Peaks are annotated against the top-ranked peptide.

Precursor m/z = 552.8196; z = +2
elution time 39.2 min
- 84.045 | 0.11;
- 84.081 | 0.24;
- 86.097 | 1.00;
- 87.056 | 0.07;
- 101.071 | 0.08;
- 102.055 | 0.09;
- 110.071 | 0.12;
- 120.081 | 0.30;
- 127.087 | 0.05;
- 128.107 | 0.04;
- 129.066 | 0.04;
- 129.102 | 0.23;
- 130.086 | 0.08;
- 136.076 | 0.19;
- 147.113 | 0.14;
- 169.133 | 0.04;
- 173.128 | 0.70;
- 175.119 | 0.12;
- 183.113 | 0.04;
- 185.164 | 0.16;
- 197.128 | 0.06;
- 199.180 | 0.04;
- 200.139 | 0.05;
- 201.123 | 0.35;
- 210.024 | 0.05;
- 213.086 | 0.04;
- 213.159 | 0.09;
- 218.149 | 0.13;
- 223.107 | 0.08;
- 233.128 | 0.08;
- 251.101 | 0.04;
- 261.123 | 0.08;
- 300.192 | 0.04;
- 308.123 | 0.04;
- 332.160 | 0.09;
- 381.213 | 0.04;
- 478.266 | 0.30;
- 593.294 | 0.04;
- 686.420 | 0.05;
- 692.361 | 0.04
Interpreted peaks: y1 +K (147.11); y2 +A (218.15); y3 +Y (381.21); y4 +P (478.27); y5 +D (593.29); y6 +V (692.36); b2 +SI (201.12); b3 +V (300.19); y1-H2O (129.10); y1-NH3 (130.09); y2-H2O (200.14); b2-H2O (183.11); a2 (173.13); IV-CO internal (185.16); DP internal (213.09); IV internal (213.16); PY-CO internal (233.13); PY internal (261.12); PYA internal (332.16); imm. K-NH3 (84.08); imm. L/I (86.10); imm. Y (136.08)
Suggested sequence: SIVLVDPYAK
Match confidence: very high, 99%
Calculated mass: 1103.6227 Da; Matched intensity: 75%; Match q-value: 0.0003; Order taken from the database: S1-I2

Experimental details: Enzymatic digestion was performed using trypsin. Fragmentation method: HCD.